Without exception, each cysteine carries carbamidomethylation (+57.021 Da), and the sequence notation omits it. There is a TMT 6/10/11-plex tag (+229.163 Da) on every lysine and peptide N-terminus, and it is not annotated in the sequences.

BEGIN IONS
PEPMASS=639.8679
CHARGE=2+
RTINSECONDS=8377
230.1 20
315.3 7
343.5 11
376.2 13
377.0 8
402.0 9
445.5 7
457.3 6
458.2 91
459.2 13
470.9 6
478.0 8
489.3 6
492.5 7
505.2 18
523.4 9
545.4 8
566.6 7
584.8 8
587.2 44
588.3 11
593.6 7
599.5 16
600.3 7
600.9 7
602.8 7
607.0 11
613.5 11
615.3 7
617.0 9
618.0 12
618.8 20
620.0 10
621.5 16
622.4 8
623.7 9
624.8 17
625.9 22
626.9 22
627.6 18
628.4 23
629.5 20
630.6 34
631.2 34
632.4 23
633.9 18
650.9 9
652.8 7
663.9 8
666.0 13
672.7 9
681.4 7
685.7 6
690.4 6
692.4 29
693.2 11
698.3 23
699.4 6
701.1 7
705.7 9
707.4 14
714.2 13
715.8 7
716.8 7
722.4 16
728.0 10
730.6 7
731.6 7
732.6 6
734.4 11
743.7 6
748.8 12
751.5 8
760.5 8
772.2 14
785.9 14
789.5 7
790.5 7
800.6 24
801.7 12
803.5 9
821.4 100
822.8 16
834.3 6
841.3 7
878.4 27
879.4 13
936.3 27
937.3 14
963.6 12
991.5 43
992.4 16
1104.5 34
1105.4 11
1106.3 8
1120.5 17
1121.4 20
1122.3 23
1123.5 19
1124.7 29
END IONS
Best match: LDEFSGILR [secure, 99%]
Modifications: only the fixed ones
Theoretical neutral mass: 1277.7182 Da
Matched intensity: 35%
Cleavages seen: 7 of 8
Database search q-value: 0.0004
Measured neutral mass: 1277.721 Da
Peak identities:
315.3: a1
458.2: b2 or y4
545.4: y5
587.2: b3
588.3: b3 iso1
630.6: prec-H2O 2+
692.4: y6
693.2: y6 iso1
734.4: b4
821.4: y7
878.4: b6
879.4: b6 iso1
936.3: y8
937.3: y8 iso1
991.5: b7
992.4: b7 iso1
1104.5: b8
1105.4: b8 iso1

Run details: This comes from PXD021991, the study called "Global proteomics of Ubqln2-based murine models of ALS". The study's record names Homo sapiens and Mus musculus. Recorded for this sample: material: hippocampus; tmt channels: Ubqln2 knockout and wild type littermates mixed; method: TMT10-plex SPS-MS3, Orbitrap Fusion; fraction: 10. Proteins were cut into peptides with trypsin. Fragmentation used: CID. Fragment masses are of low resolution, good to about 0.5 m/z.